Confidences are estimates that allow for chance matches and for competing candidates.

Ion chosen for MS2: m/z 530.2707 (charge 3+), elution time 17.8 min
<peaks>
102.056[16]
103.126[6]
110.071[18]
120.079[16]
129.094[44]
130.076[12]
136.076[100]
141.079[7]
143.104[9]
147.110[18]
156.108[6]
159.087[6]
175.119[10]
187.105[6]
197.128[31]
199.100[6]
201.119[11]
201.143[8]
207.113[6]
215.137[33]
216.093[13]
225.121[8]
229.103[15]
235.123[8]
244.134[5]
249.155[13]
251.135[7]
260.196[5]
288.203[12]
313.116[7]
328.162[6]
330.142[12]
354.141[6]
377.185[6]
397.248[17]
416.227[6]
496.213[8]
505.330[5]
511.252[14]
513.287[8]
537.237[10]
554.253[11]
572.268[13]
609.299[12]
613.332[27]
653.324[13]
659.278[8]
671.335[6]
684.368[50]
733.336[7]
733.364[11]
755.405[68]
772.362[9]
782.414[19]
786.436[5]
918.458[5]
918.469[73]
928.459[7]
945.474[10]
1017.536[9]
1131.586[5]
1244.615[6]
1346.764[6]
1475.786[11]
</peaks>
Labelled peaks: y2 260.196, y5 613.332, y6 684.368, y7 755.405, y8 918.469, y9 1017.536, y10 1131.586, b5 572.268, b6 671.335, b2-H2O 225.121, b5-H2O 554.253, b6-H2O 653.324, a1 102.056, a2 215.137, internal-NNV 328.162, internal-TNN 330.142, internal-SEH 354.141, imm. H 110.071, imm. Y 136.076
Top candidate: ELTNNVYAASEHLK 0.99
Molecular formula: C69H109N19O24
Monoisotopic mass: 1587.7893 Da
Mass error: +0.6 ppm
Explained intensity: 51%
Order taken from the database: E1-N4, S10-H12, L13-K14

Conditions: Enzyme: trypsin.